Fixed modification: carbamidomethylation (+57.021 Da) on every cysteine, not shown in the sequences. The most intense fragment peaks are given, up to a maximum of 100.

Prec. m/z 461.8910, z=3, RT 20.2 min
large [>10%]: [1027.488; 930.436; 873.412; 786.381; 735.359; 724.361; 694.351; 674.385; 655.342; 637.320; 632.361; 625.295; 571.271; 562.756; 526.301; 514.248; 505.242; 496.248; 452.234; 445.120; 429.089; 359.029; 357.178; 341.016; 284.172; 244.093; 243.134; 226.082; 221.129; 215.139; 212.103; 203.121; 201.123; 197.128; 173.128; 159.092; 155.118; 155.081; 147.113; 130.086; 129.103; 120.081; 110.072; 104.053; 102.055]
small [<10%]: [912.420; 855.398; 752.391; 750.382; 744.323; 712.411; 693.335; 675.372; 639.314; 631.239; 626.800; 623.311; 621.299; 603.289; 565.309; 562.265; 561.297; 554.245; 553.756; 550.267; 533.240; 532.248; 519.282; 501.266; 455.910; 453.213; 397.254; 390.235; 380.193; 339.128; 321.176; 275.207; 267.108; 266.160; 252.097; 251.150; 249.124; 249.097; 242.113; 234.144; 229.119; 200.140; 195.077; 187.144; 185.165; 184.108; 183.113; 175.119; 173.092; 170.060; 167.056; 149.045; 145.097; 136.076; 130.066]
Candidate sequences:
1) LENPGSMEELHK, probability 99%
Monoisotopic mass: 1382.6500 Da; Error: +0.8 ppm; Intensity explained: 43%; Cleavages seen: 10 of 11; Source protein: Mitochondrial import receptor subunit TOM40 (NEZAVI_LOCUS15525, A0A9P0HTT6); Position in protein: 32-43; Organism: Nezara viridula
Fragment assignments: immonium E = 102.055 | immonium M = 104.053 | immonium H = 110.072 | y1-H2O = 129.103 | y1-NH3 = 130.086 | y1 = 147.113 | a2 = 215.139 | int(PGS) = 242.113 | b2 = 243.134 | y2-H2O = 266.160 | y2 = 284.172 | b3 = 357.178 | int(ELH) = 380.193 | y3 = 397.254 | y9-H2O²⁺ = 505.242 | y9²⁺ = 514.248 | y4 = 526.301 | y10-H2O²⁺ = 562.265 | y10-NH3²⁺ = 562.756 | y10²⁺ = 571.271 | int(PGSMEE) = 631.239 | y5 = 655.342 | y6 = 786.381 | y7-H2O = 855.398 | y7 = 873.412 | y8-H2O = 912.420 | y8 = 930.436 | y9 = 1027.488

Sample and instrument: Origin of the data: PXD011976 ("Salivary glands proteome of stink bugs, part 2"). The sample under study is from Nezara viridula. Recorded for this sample: material: salivary glands; sex and stage: mature female; extract: soluble protein extract, trypsin digest. Digestion protease: trypsin. MS used: Q Exactive Plus.